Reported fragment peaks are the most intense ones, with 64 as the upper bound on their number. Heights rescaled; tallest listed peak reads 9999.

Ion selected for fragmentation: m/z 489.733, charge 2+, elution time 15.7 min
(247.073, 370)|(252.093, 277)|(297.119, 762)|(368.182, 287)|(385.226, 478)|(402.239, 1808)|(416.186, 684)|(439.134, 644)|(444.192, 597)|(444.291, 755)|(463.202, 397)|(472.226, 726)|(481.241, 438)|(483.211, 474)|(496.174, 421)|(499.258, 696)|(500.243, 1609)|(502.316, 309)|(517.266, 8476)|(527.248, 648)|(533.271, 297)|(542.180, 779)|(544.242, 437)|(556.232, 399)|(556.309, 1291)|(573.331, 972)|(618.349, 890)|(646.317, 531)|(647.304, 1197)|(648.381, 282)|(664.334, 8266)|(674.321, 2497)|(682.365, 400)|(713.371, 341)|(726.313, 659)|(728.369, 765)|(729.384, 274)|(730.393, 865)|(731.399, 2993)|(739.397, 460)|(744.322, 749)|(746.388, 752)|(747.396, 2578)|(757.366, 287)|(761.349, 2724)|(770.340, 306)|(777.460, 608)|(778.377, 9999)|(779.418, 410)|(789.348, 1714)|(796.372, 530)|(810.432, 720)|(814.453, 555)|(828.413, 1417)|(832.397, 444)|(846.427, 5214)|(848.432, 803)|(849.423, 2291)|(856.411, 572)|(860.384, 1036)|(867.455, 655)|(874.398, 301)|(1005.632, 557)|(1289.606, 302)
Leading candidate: EANFDNLR, 0.99
Theoretical neutral mass: 977.4567 Da
Explained intensity: 48%
Bond coverage: 5 of 7
Protein match: Uncharacterized protein (PDIGIT_LOCUS2303, A0A9W4XEZ2)
Order not shown by the fragments: N6-R8
Assigned peaks: 297.12: b3-H2O, 402.24: y3, 499.26: y4-H2O, 500.24: y4-NH3, 517.27: y4, 646.32: y5-H2O, 647.30: y5-NH3, 664.33: y5, 761.35: y6-NH3, 778.38: y6, 832.40: y7-NH3, 849.42: y7

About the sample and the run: The material is from Periconia digitata. Sample details: strain: Y3 (CNCM I-4278); material: mycelium. Proteolytic enzyme: trypsin. Spectrometer: timsTOF Pro.